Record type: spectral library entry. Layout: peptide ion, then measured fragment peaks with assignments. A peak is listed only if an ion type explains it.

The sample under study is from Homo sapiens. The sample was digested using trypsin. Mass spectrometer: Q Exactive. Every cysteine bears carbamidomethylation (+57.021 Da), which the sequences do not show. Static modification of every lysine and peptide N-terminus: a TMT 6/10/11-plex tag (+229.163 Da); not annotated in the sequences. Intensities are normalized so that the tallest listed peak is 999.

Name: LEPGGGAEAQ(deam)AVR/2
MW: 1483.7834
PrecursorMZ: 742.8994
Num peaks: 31
112.0866 48 Imm-R-NH3
143.1174 34 internal AV-CO
155.0812 32 internal PG
158.0924 87 y(1)-NH3
171.1123 43 internal AV
175.1187 411 y(1)
201.0871 74 internal AE
212.1027 54 internal PGG
230.1699 999 whole tag
257.1605 48 y(2)-NH3
272.1237 51 internal AEA
274.1872 40 y(2)
315.2589 280 a(1)
340.1610 57 internal PGGGA
343.2537 337 b(1)
345.2235 139 y(3)
444.3011 180 a(2)
469.2046 59 internal PGGGAE
472.2962 368 b(2)
545.3042 161 y(5)
626.3707 38 b(4)
740.4134 115 b(6)
811.4514 85 b(7)
912.5029 33 a(8)
916.4420 68 y(10)
940.4921 120 b(8)
1011.5329 38 b(9)
1013.4989 639 y(11)
1124.5345 39 y(12)-H2O
1140.5690 69 b(10)
1142.5461 72 y(12)
Estimated confidence: confident, 99%

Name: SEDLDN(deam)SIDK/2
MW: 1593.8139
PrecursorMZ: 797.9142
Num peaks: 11
230.1697 999 whole tag
317.2009 35 b(1)
376.2748 328 y(1)
446.2444 29 b(2)
491.3015 28 y(2)
561.2698 150 b(3)
674.3555 28 b(4)
691.4171 112 y(4)
806.4405 64 y(5)
904.4034 95 b(6)
921.4655 21 y(6)
Estimated confidence: confident, 99%

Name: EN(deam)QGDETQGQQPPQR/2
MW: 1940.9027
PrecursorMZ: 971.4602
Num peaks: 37
112.0863 29 Imm-R-NH3
158.0924 40 y(1)-NH3
175.1186 196 y(1)
195.1124 28 internal PP
226.1181 127 internal QP
230.1697 493 whole tag
244.0920 30 internal N(deam)Q
323.1707 65 internal QPP
331.2172 271 a(1)
359.2120 439 b(1)
383.2024 171 y(3)-NH3
400.2301 59 y(3)
474.2388 999 b(2)
479.2740 35 y(4)-H2O
480.2549 377 y(4)-NH3
497.2820 422 y(4)
574.3029 31 a(3)
602.2971 78 b(3)
608.3137 45 y(5)-NH3
625.3414 72 y(5)
659.3210 29 b(4)
774.3464 160 b(5)
810.4219 101 y(7)
903.3894 60 b(6)
938.4797 46 y(8)
1004.4348 60 b(7)
1039.5227 64 y(9)
1132.4961 47 b(8)
1150.5608 44 y(10)-H2O
1168.5676 180 y(10)
1317.5793 47 b(10)
1340.6191 70 y(12)
1445.6238 55 b(11)
1450.6658 54 y(13)-H2O
1451.6492 80 y(13)-NH3
1468.6748 198 y(13)
1583.6980 45 y(14)
Estimated confidence: confident, 99%